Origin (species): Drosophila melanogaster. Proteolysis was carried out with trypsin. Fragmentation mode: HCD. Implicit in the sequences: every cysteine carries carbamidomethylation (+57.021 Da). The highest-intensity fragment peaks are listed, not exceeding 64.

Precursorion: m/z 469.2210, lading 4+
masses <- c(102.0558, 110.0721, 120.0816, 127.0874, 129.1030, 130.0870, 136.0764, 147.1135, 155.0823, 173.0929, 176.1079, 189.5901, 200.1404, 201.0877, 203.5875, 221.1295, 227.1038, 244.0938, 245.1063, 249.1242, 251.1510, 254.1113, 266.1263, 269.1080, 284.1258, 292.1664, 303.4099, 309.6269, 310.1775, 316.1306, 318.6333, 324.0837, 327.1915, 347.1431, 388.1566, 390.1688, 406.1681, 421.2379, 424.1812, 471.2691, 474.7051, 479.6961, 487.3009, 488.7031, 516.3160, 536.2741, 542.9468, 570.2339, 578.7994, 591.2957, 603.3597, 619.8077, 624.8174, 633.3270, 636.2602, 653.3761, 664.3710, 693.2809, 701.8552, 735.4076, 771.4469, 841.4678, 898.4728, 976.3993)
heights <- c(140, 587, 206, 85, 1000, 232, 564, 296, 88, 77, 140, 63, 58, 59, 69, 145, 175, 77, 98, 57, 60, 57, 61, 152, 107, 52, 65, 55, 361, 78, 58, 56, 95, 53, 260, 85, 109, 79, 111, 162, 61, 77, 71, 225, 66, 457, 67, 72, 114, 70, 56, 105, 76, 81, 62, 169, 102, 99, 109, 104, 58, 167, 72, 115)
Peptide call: HMHTEGPGEYAKPEYK - confident
Mods: none
Molecular formula: C83H120N22O26S
Precursor error: +4.5 ppm
Matched intensity: 71%
Backbone bonds with an ion: 12 of 15
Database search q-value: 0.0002
Organism: Drosophila melanogaster
Termini: one end was not made by the enzyme
Fragment assignments: imm(E) = 102.0558 | imm(H) = 110.0721 | internal GP-CO = 127.0874 | y1-H2O = 129.1030 | y1-NH3 = 130.0870 | imm(Y) = 136.0764 | y1 = 147.1135 | internal GP = 155.0823 | internal AK = 200.1404 | b3^2 = 203.5875 | internal PE = 227.1038 | b4-H2O^2 = 245.1063 | b4^2 = 254.1113 | b2 = 269.1080 | internal EGP = 284.1258 | y2-H2O = 292.1664 | b5-H2O^2 = 309.6269 | y2 = 310.1775 | b5^2 = 318.6333 | b6^2 = 347.1431 | b3-H2O = 388.1566 | internal PEY = 390.1688 | b3 = 406.1681 | b8^2 = 424.1812 | b9-H2O^2 = 479.6961 | b9^2 = 488.7031 | y4 = 536.2741 | b10^2 = 570.2339 | y10^2 = 591.2957 | y11^2 = 619.8077 | b5 = 636.2602 | y5 = 664.3710 | b6 = 693.2809 | y6 = 735.4076 | y7 = 898.4728 | b9 = 976.3993